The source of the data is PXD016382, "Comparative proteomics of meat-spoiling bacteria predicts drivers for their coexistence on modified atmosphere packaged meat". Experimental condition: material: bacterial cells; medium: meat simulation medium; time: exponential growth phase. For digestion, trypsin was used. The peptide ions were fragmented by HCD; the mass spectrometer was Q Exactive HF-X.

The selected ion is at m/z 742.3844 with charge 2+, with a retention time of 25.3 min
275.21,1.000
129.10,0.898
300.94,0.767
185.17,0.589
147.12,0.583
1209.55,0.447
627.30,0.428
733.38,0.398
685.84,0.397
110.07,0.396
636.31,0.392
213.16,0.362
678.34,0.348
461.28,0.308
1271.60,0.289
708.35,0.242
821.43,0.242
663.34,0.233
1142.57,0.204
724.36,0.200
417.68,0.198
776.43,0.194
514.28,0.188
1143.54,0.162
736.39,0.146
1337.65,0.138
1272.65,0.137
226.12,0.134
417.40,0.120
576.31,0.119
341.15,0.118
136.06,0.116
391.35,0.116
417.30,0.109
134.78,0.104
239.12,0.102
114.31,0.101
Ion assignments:
  110.07 H immonium
  129.10 y1-H2O
  147.12 y1
  185.17 a2
  213.16 b2
  275.21 y2
  461.28 y4
  514.28 y9²⁺
  576.31 y5
  627.30 y11-H2O²⁺
  636.31 y11²⁺
  663.34 y6
  685.84 y12²⁺
  708.35 b6
  733.38 prec-H2O²⁺
  776.43 y7
  821.43 b7
  1142.57 y10
  1209.55 b11
  1271.60 y11
  1337.65 b12
Shortlist:
* IVEDNHLSDADKK | 0.99
Mods: none
Elemental formula: C62H102N18O24
Share of listed intensity explained: 73%
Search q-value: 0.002
Order taken from the database: N5-H6, A10-D11